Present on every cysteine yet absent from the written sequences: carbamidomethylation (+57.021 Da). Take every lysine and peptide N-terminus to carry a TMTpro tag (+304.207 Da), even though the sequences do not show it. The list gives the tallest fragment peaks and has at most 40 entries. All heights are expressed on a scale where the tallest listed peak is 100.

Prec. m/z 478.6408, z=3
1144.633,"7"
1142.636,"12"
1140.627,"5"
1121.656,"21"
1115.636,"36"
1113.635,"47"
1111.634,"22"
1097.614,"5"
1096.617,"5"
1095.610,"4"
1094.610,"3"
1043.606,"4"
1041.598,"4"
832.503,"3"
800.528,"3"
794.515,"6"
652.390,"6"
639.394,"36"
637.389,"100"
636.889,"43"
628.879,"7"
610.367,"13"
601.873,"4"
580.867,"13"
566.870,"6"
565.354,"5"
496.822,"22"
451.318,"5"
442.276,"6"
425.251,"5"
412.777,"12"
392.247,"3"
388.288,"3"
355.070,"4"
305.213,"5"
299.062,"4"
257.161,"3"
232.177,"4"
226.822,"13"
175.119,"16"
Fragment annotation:
y1 +R 175.12
y4 +PAV 442.28
y5^2 +A 257.16
y6 +P 610.37
b1 +S 392.25
b2^2 +K 412.78
b4^2 +PA 496.82
b6^2 +PA 580.87
y4-NH3 425.25
tag ion 305.21
ID: SKPAPAVR
Conf.: high
Also possible: none in contention
Molecular formula: C52[13C]14H114N14[15N]4O16 | Mass error: -0.4 ppm | Backbone bonds with an ion: 6 of 7 | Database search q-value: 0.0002 | Stretches of unproven order: P5-A6

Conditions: Cleavage enzyme: trypsin. Instrument for these spectra: Orbitrap Fusion Lumos.